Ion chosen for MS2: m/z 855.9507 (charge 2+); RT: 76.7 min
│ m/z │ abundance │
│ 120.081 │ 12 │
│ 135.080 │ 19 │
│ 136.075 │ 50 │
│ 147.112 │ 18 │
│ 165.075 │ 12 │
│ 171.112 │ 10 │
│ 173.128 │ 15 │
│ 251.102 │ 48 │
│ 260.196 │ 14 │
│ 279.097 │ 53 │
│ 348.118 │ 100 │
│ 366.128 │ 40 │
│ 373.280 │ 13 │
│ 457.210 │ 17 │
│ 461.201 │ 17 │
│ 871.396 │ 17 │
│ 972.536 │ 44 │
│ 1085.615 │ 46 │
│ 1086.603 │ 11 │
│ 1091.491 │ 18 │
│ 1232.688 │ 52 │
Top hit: DYSIFLENENILIK
Reliability: confident, 99%
Other possibilities: nothing close
PTMs: none | Formula: C79H123N17O25 | Calculated monoisotopic mass: 1709.8876 Da | Mass error: -0.4 ppm | Intensity explained: 81% | Cleavages seen: 8 of 13 | Protein match: Structural maintenance of chromosomes protein 1 (SMC1, P32908) | Protein's organism: Saccharomyces cerevisiae | Measured neutral mass: 1709.887 Da
Marked peaks: 120.081 = imm. F | 136.075 = imm. Y | 147.112 = y1 | 251.102 = a2 | 260.196 = y2 | 279.097 = b2 | 348.118 = b3-H2O | 366.128 = b3 | 373.280 = y3 | 461.201 = b4-H2O | 972.536 = y8 | 1085.615 = y9 | 1232.688 = y10

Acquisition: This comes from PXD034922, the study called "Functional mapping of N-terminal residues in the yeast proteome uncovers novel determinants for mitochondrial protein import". The sample under study is from Saccharomyces cerevisiae. IgG affinity purification of protein A-tagged NAT subunits with ribosomes; overnight trypsin digestion; nanoLC C18 50 cm column, 98 min gradient; Q Exactive Plus, positive mode, Top20 data-dependent HCD. The sample: strain: BY4741; material: cells; genotype: NAT3-protein A tagged; treatment: bait Nat3p (NatB); extract: IgG affinity purification of translating ribosomes (sel-TRAP). Digestion protease: trypsin. Method used for fragmentation: HCD.